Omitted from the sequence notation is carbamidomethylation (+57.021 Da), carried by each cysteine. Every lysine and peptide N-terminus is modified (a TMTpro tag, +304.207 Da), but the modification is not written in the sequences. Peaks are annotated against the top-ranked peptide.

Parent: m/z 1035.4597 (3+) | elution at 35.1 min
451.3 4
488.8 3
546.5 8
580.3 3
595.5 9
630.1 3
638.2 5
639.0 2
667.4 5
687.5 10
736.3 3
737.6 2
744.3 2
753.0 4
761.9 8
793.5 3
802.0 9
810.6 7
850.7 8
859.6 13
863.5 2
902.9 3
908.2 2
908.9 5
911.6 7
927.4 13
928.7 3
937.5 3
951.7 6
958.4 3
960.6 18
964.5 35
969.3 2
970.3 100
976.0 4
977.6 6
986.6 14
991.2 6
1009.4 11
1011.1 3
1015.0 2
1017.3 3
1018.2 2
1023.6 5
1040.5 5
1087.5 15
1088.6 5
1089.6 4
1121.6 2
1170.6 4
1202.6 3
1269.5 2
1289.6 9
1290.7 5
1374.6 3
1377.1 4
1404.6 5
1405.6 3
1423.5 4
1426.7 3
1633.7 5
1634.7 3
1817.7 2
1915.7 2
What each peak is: 451.3 [y1] | 580.3 [y2] | 667.4 [y3] | 927.4 [y5] | 1087.5 [y6] | 1202.6 [y7] | 1289.6 [y8] | 1404.6 [y9] | 1633.7 [y11] | 1915.7 [y13] | 958.4 [y13 2+] | 737.6 [b1] | 595.5 [b5 2+] | 736.3 [b7 2+] | 793.5 [b8 2+] | 850.7 [b9 2+] | 1009.4 [b12 2+] | 1817.7 [y13-H3PO4] | 1023.6 [y15-H3PO4 2+] | 863.5 [b3-H3PO4] | 488.8 [b4-H3PO4 2+] | 546.5 [b5-H3PO4 2+] | 630.1 [b6-H3PO4 2+] | 687.5 [b7-H3PO4 2+] | 744.3 [b8-H3PO4 2+] | 802.0 [b9-H3PO4 2+] | 859.6 [b10-H3PO4 2+] | 902.9 [b11-H3PO4 2+] | 960.6 [b12-H3PO4 2+] | 1040.5 [b13-H3PO4 2+] | 1170.6 [b15-H3PO4 2+] | 1088.6 [y6 isotope] | 1290.7 [y8 isotope] | 1405.6 [y9 isotope] | 1634.7 [y11 isotope]
Candidate sequences:
1. KGS(ph)LDS(ph)DNDDSDCPYSEK (0.99)
Modifications: phosphorylation on S3 and phosphorylation on S6
Formula: C104[13C]21H199N25[15N]6O53P2S
Monoisotopic mass: 3103.3552 Da
Share of listed intensity explained: 45%
Bond coverage: 12 of 17
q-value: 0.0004
Protein match: Electrogenic sodium bicarbonate cotransporter 1 (Slc4a4, O88343)
Taxon: Mus musculus
Order not fixed by the main ion series: G2-D5, S6-D7, P14-Y15

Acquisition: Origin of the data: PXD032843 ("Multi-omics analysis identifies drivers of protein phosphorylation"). The sample material stems from Mus musculus. Sample details: strain: Collaborative Cross strains (mixed in multiplex); material: kidney; treatment: fasted 6 hours; extract: Fe-NTA phosphopeptide enrichment; multiplexed samples: male and female mice of 58 Collaborative Cross strains plus pooled reference. Enzyme: trypsin. Precursors were fragmented using CID. Fragment masses are of low resolution, good to about 0.5 m/z.